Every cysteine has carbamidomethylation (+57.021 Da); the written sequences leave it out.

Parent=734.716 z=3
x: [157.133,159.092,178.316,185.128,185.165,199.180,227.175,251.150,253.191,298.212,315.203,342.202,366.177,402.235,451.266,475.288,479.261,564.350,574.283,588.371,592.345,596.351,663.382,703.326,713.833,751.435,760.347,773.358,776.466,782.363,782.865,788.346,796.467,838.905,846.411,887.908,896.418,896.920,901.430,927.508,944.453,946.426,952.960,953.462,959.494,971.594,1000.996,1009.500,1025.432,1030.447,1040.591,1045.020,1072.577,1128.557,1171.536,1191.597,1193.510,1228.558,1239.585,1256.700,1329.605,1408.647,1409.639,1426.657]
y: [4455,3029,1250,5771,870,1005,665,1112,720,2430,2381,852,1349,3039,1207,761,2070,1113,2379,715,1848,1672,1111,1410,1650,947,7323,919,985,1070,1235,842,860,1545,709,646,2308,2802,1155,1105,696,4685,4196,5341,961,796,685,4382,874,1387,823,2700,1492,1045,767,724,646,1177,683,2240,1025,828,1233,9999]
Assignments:
315.203	y3+ +PAK
402.235	y4+ +S
574.283	y6+ +GD
703.326	y7+ +E
760.347	y8+ +G
946.426	y9+ +W
1171.536	y11+ +PQ
1228.558	y12+ +G
1329.605	y13+ +T
1426.657	y14+ +P
713.833	y14++
782.363	y15++ +H
838.905	y16++ +L
896.418	y17++ +D
952.960	y18++ +L
1009.500	y19++ +I
1045.020	y20++ +A
185.128	b2+ +LA
298.212	b3+ +I
776.466	b7+
1256.700	b12+
1408.647	y14-H2O+
1409.639	y14-NH3+
773.358	y15-H2O++
887.908	y17-NH3++
1000.996	y19-NH3++
157.133	a2+
199.180	internal-IL-CO
227.175	internal-IL
251.150	internal-LH
342.202	internal-ILD
366.177	internal-DLH
479.261	internal-LDLH
159.092	Imm-W
782.865	y15++ isotope
896.920	y17++ isotope
953.462	y18++ isotope
Proposed sequence: LAILDLHPTGPQWGEGDSPAK
Estimated probability: 0.90
Next best: none found
Mods: none; Formula: C99H152N26O31; Calculated mass: 2201.1117 Da; Cleavages seen: 16 of 20; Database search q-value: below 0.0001; Precursor neutral mass: 2201.126 Da; Order taken from the database: P11-Q12, G16-D17, P19-K21
Likely also present: AFLEHTESDYEQYLTLNK/3 at m/z 734.35, with y4+ 475.288, y5+ 588.371, y6+ 751.435, b9+ 1030.447, b10+ 1193.510

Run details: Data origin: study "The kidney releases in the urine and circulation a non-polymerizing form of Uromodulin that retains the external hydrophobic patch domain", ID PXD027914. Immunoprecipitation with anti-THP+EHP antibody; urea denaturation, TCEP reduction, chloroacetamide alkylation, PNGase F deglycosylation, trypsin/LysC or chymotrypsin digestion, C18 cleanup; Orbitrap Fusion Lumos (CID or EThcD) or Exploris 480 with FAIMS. The peptides result from digestion with trypsin. The fragmentation method was HCD.